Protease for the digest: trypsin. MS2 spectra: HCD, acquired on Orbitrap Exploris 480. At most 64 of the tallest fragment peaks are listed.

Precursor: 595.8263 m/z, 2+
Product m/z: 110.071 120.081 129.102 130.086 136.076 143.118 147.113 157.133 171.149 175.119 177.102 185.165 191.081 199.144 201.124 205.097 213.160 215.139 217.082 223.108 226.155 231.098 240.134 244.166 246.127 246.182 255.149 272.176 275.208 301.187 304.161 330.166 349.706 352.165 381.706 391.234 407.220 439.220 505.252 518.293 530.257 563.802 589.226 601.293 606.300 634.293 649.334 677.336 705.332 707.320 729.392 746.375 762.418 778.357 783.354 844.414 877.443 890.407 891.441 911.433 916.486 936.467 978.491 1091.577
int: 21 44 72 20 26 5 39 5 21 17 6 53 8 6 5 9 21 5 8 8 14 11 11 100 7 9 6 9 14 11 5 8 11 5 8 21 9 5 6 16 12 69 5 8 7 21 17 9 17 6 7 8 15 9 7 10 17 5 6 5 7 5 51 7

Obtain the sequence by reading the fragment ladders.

The neutral mass of the precursor (m/z 595.8263, 2+) is 1189.638 Da.

y series, C-terminal end first, starting from the mass of water plus a proton (19.018):
y1 147.113: +128.095 = K
y2 275.208: +128.095 = K
y? 518.293: +243.085 = a gap (could be D + Q, or E + N, or G + W, in either order)
y? 649.334: +131.041 = M
y? 762.418: +113.084 = L/I
y? 877.443: +115.025 = D
y? 978.491: +101.048 = T
y? 1091.577: +113.086 = L/I
Gap from the last y ion to MH+: 99.07 = V

That gives VLTDLM(243.085 Da)KK; these steps do not settle the rest. L stands for leucine or isoleucine, which have the same mass.

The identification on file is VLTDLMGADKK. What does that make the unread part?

- GAD: calculated 243.086, observed 243.085
The whole peptide comes to 1189.638 Da, against 1189.638 measured.

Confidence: firm, 99%
Peak assignments:
y1-H2O+: 129.102
y1-NH3+: 130.086
y1+: 147.113
a2+: 185.165
b2+: 213.160
y2+: 275.208
internal-LTD: 330.166
y5+: 518.293
y6+: 649.334
y7+: 762.418
y8+: 877.443
y9+: 978.491
y10+: 1091.577